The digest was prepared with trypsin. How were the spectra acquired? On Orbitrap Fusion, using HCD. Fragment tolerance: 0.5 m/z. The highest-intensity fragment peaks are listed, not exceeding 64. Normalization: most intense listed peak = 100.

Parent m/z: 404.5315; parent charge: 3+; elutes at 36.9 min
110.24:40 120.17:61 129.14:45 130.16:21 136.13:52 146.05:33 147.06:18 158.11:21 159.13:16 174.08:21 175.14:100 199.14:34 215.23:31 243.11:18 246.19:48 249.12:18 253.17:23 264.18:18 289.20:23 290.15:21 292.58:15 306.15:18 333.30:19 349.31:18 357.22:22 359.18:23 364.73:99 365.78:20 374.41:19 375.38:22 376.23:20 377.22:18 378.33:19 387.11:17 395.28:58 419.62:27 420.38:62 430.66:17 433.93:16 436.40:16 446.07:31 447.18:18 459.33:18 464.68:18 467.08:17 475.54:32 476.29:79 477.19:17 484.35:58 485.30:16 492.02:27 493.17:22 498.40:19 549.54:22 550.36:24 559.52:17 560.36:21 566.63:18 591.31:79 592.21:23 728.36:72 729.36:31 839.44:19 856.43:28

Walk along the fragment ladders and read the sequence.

The precursor m/z of 404.5315 at charge 3+ translates to a neutral mass of 1210.573 Da.

y series from the C-terminal end, starting value H2O + H+ (19.018):
y1 175.14: +156.12 = R
y2 290.15: +115.01 = D
y3 476.29: +186.14 = W
y4 591.31: +115.02 = D
y5 728.36: +137.05 = H
y6 856.43: +128.07 = K/Q
End of the y ladder to MH+: 355.15 = residues not identified by this step

From these steps alone: [355.15](K/Q)HDWDR.

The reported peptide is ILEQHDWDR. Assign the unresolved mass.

355.15 Da is ILE, whose residues add up to 355.211.
Calculated mass 1210.573 Da; observed 1210.573 Da.

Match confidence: high
Assigned peaks: 175.14 y1, 290.15 y2, 476.29 y3, 591.31 y4, 728.36 y5, 364.73 y5++, 856.43 y6, 484.35 b4, 158.11 y1-NH3, 839.44 y6-NH3, 199.14 a2, 110.24 imm. H, 159.13 imm. W, 477.19 y3 iso1, 485.30 b4 iso1, 592.21 y4 iso1, 729.36 y5 iso1